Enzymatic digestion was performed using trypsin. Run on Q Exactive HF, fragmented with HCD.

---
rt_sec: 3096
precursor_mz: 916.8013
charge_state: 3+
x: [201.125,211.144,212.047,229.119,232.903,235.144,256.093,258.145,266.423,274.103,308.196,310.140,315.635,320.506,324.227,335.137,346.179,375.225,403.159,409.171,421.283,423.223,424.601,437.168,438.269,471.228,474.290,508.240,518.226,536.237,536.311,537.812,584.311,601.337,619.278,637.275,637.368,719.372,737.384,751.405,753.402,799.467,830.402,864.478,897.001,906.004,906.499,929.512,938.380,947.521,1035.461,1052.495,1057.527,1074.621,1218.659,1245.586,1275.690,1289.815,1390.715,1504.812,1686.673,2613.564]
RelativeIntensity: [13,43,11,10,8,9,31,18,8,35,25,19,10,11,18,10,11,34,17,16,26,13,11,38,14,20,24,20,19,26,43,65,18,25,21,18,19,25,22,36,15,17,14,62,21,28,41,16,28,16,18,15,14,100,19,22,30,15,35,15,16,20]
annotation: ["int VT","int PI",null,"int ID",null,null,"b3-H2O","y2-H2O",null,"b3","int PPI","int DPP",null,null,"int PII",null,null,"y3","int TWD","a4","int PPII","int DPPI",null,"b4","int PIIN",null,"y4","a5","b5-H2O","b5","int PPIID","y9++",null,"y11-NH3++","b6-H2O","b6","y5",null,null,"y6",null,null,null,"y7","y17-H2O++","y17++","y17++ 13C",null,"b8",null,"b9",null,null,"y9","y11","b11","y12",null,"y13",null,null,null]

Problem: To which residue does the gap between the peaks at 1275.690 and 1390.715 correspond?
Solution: With a residue mass of 115.027, aspartate (D) matches the gap of 115.025.

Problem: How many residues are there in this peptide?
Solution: Residues: 25.

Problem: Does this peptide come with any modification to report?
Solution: Yes, it bears deamidation on N1.

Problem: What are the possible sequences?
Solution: N[Deamidated]SAYVTWDPPIIDGGSPIINYVVEK [0.98]

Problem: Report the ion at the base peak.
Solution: m/z: 1074.621 | Ion: y9 | Description: the last 9 residues (PIINYVVEK), charge 1+

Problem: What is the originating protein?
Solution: Titin (A0A480SN35), residues 14576 to 14600 (other genes whose proteins hold it: 19).

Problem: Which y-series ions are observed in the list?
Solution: y3, y4, y5, y6, y7, y9, y11, y12, y13 and y17.